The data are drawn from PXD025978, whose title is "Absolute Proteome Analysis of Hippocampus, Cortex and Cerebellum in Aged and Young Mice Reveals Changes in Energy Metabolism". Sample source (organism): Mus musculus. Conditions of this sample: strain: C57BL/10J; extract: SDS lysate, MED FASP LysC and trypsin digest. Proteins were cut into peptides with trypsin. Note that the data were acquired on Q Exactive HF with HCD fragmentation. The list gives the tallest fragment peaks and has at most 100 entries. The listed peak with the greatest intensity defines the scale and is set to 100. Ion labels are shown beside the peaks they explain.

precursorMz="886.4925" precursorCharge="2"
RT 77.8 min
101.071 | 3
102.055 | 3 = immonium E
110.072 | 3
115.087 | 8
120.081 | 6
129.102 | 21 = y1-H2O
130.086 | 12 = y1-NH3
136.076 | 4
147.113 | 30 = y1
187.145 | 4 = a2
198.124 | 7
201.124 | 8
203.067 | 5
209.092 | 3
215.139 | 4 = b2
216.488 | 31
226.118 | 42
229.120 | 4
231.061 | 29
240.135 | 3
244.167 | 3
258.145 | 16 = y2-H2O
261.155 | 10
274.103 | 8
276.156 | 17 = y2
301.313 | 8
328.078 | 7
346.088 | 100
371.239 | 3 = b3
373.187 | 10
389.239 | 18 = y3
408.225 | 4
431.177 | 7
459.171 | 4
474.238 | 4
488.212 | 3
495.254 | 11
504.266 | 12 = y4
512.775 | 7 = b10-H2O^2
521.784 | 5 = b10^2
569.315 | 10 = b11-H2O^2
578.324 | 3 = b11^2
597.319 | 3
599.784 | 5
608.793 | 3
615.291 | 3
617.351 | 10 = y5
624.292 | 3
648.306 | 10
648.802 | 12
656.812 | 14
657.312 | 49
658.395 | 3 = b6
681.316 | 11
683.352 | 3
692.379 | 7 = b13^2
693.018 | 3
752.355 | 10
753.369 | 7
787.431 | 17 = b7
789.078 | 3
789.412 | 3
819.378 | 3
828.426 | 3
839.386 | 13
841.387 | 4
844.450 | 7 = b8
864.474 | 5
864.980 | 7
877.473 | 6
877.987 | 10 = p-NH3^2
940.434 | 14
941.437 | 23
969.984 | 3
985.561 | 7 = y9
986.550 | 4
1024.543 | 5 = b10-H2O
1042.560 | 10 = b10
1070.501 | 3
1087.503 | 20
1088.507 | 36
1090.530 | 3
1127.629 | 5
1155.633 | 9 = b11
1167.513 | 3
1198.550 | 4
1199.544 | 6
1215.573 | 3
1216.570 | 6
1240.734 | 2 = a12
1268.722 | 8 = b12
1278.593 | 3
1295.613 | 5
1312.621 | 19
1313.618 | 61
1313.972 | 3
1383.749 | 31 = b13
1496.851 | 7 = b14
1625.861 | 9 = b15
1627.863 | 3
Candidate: TLRSSLEGPTILDIEK [0.99]
Modifications: none
Formula: C77H134N20O27
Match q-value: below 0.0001
From protein: Cytoplasmic FMR1-interacting protein 1 (Cyfip1, Q7TMB8)
Location: 579-594
Likely co-fragmented peptide: DDDLPQFTSAGESFNK (2+), giving b2 231.06, y2 261.16, b3 346.09, y3 408.23, b4 459.17, y4 495.25, y6 681.32, y7 752.36, y8 839.39, y9 940.43, y10 1087.50, y11 1215.57, y12 1312.62